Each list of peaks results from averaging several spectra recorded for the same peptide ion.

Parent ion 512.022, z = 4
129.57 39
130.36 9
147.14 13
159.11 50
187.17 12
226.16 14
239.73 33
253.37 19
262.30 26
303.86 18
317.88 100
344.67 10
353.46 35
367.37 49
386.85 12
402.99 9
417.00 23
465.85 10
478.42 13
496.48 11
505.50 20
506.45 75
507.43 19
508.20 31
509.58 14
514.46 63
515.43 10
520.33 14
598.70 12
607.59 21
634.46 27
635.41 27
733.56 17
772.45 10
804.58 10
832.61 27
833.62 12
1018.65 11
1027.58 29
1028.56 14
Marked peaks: 147.14 is y1 +K | 520.33 is y5 | 635.41 is y6 +D | 772.45 is y7 +H | 386.85 is y7^2 | 465.85 is y9^2 +GT | 1027.58 is y10 +P | 514.46 is y10^2 | 607.59 is y11^2 +W | 506.45 is b4 | 634.46 is b5 +Q | 317.88 is b5^2 | 733.56 is b6 +V | 367.37 is b6^2 | 832.61 is b7 +V | 417.00 is b7^2 | 1018.65 is b8 +W | 505.50 is y10-18^2 | 478.42 is a4 | 804.58 is a7 | 159.11 is W immonium | 507.43 is b4+i | 833.62 is b7+i | 1028.56 is y10+i
Best match: LRVHQVVWPGTHDSATNK [99%]
Calculated mass: 2044.0603 Da | Share of listed intensity explained: 69% | Residues the ladder does not order: L1-H4, G10-T11, S14-N17

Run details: Sample organism: Zea mays. Frag. method: HCD. Fragments were measured at unit resolution, so match them within 0.5 m/z.